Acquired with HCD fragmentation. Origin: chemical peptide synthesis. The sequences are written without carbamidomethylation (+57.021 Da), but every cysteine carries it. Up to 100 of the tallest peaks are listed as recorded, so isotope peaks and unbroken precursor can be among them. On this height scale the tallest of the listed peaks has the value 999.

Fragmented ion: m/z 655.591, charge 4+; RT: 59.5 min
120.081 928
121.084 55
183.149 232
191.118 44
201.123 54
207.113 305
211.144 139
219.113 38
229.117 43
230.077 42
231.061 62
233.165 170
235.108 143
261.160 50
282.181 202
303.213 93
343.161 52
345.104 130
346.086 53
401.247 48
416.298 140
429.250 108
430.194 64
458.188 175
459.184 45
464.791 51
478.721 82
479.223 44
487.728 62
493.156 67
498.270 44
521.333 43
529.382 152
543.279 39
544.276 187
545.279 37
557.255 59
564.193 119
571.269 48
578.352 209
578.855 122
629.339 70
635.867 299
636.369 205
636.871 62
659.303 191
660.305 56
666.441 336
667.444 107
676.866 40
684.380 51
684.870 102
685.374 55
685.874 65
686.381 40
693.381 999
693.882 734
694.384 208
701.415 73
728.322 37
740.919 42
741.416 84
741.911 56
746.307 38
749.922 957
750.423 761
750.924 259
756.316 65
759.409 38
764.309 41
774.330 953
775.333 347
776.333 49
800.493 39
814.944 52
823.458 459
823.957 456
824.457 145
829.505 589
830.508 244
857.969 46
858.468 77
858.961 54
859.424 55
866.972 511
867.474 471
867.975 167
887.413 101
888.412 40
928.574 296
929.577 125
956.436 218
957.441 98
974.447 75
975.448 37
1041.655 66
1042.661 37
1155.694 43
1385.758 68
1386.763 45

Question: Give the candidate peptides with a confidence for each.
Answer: {"PIAFDDDLSFLDDNLVYHILRK": "99%"}

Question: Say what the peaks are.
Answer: F immonium = 120.081, F immonium 13C = 121.084, a2 = 183.149, AF-CO internal = 191.118, LS internal = 201.123, SF-CO internal = 207.113, b2 = 211.144, AF internal = 219.113, DL internal = 229.117, DN internal = 230.077, DD internal = 231.061, FL-CO internal = 233.165, SF internal = 235.108, FL internal = 261.160, b3 = 282.181, y2 = 303.213, DNL internal = 343.161, DDN internal = 345.104, DDD internal = 346.086, y3 = 416.298, b4 = 429.250, LDDN internal = 458.188, y7²⁺ = 464.791, FDDD internal = 493.156, y8²⁺ = 521.333, y4 = 529.382, b5 = 544.276, b5 13C = 545.279, y9²⁺ = 578.352, y9²⁺ 13C = 578.855, y10²⁺ = 635.867, y10²⁺ 13C = 636.369, y10²⁺ 13C2 = 636.871, b6 = 659.303, b6 13C = 660.305, y5 = 666.441, y5 13C = 667.444, y11-H2O²⁺ = 684.380, y11-NH3²⁺ = 684.870, y11-NH3²⁺ 13C = 685.374, y11-NH3²⁺ 13C2 = 685.874, y11-NH3²⁺ 13C3 = 686.381, y11²⁺ = 693.381, y11²⁺ 13C = 693.882, y11²⁺ 13C2 = 694.384, y12-H2O²⁺ = 740.919, y12-NH3²⁺ = 741.416, y12-NH3²⁺ 13C = 741.911, y12²⁺ = 749.922, y12²⁺ 13C = 750.423, y12²⁺ 13C2 = 750.924, b7-H2O = 756.316, b7 = 774.330, b7 13C = 775.333, b7 13C2 = 776.333, y13-NH3²⁺ = 814.944, y13²⁺ = 823.458, y13²⁺ 13C = 823.957, y13²⁺ 13C2 = 824.457, y6 = 829.505, y6 13C = 830.508, y14-H2O²⁺ = 857.969, y14-H2O²⁺ 13C = 858.468, a8 = 859.424, y14²⁺ = 866.972, y14²⁺ 13C = 867.474, y14²⁺ 13C2 = 867.975, b8 = 887.413, b8 13C = 888.412, y7 = 928.574, y7 13C = 929.577, b9-H2O = 956.436, b9-H2O 13C = 957.441, b9 = 974.447, b9 13C = 975.448, y8 = 1041.655, y8 13C = 1042.661, y9 = 1155.694, y11 = 1385.758, y11 13C = 1386.763

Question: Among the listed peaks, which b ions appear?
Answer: b2, b3, b4, b5, b6, b7, b8 and b9.

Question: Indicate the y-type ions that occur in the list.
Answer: y2, y3, y4, y5, y6, y7, y8, y9, y10, y11, y12, y13 and y14.